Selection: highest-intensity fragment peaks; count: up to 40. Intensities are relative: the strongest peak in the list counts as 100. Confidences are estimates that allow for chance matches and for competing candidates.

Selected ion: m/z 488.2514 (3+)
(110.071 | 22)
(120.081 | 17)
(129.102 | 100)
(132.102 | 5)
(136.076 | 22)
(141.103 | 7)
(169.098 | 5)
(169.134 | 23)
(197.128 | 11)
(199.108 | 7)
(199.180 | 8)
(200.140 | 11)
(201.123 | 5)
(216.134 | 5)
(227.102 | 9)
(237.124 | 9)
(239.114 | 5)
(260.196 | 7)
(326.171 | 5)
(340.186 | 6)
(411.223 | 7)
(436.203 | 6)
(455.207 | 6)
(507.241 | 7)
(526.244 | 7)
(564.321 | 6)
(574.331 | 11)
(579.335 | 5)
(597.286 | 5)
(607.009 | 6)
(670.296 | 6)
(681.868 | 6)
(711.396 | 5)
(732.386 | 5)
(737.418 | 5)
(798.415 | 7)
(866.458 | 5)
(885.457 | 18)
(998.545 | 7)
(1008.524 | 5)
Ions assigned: 132.10 is y1+; 260.20 is y2+; 737.42 is y6+; 866.46 is y7+; 1008.52 is y9+; 197.13 is b2+; 326.17 is b3+; 455.21 is b4+; 526.24 is b5+; 597.29 is b6+; 169.13 is a2+; 136.08 is imm(Y)
Putative peptide: PVEEAAEDYAKKL
Probability correct: 99%
Modifications: none | Matched intensity: 25% | Bonds covered: 8 of 12 | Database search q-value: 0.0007 | Species: Homo sapiens | Observed mass: 1461.732 Da | Residues whose order the peaks leave open: P1-V2, D8-K11

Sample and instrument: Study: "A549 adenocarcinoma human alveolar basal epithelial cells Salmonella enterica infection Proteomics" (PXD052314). The study's record names Escherichia coli and Homo sapiens. Conditions of this sample: strain: A549; material: cells. Measurement was carried out with no protease digestion. The spectra come from Orbitrap Exploris 480, and fragmentation was by HCD.